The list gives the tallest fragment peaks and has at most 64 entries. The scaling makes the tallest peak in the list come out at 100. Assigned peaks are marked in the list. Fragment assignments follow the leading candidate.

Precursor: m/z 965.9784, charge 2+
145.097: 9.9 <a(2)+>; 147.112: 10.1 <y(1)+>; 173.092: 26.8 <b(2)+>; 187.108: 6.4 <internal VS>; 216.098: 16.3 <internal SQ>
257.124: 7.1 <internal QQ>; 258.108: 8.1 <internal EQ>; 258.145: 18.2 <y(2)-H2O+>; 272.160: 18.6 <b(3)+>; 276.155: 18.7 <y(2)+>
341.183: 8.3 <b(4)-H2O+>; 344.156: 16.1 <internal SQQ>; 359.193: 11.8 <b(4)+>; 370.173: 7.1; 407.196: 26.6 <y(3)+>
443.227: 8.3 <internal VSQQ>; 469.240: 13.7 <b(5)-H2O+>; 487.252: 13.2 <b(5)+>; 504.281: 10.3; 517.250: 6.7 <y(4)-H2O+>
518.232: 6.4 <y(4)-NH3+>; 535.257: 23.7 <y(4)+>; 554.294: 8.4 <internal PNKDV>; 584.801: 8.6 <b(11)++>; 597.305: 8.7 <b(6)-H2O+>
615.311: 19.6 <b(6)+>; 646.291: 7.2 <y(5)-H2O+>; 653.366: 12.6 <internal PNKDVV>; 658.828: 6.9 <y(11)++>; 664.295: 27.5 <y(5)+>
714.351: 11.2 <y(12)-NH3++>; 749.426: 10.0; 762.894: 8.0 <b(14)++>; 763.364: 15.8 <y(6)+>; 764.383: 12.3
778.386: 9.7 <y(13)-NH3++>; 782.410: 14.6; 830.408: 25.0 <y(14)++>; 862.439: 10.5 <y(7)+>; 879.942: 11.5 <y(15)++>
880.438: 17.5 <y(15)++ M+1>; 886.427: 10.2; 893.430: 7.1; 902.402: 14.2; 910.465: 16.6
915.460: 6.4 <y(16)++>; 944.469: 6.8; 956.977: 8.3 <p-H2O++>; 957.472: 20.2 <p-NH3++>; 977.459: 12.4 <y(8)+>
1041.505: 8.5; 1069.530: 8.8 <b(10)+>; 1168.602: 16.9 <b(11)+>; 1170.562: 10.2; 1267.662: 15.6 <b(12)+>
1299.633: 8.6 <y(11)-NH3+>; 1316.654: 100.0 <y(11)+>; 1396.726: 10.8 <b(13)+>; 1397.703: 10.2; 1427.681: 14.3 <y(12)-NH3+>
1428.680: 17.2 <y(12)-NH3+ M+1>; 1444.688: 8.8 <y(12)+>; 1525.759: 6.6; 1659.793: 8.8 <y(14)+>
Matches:
1. TAVSQQPNKDVVEQMEK [0.99]
PTMs: none
Formula: C80H135N23O30S
Intensity explained: 84%
Bonds covered: 14 of 16
Protein match: Kinectin (Ktn1, Q61595)
Position in protein: 722-738
Observed mass: 1929.942 Da

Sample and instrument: Sample: Mus musculus. Experimental condition: strain: B16F10; material: cells; genotype: stable expression of TurboID-MFN2; extract: streptavidin pull-down of biotinylated proteins. Enzymatic digestion was performed using trypsin. Fragmentation: HCD; instrument: Q Exactive.